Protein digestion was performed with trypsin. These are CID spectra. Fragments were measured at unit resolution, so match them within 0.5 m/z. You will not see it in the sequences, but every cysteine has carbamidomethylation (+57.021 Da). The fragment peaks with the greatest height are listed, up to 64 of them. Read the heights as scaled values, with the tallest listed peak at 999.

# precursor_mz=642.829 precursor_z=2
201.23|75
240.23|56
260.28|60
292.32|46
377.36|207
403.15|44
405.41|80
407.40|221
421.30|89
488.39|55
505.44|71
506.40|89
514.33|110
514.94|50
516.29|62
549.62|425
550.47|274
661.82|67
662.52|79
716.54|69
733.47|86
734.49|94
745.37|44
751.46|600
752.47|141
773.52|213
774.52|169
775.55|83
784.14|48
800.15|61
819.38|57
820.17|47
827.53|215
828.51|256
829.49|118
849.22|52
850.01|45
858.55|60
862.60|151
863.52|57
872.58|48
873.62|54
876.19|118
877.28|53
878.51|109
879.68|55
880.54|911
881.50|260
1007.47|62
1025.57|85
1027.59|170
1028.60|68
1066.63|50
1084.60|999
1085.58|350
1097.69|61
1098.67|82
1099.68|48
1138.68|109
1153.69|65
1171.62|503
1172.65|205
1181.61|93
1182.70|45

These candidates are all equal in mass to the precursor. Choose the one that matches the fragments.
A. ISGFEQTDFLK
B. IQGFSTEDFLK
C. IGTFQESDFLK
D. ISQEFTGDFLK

ISGFEQTDFLK (A).

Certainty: secure, 99%
What each peak is: 201.23 is b2, 240.23 is b3-H2O, 260.28 is y2, 377.36 is a4, 405.41 is b4, 407.40 is y3, 514.33 is y8++, 516.29 is b5-H2O, 662.52 is b6, 733.47 is y6-H2O, 734.49 is y6-NH3, 745.37 is b7-H2O, 751.46 is y6, 752.47 is y6 13C, 862.60 is y7-H2O, 878.51 is b8, 879.68 is b8 13C, 880.54 is y7, 881.50 is y7 13C, 1007.47 is b9-H2O, 1025.57 is b9, 1027.59 is y8, 1028.60 is y8 13C, 1066.63 is y9-H2O, 1084.60 is y9, 1085.58 is y9 13C, 1138.68 is b10, 1153.69 is y10-H2O, 1171.62 is y10, 1172.65 is y10 13C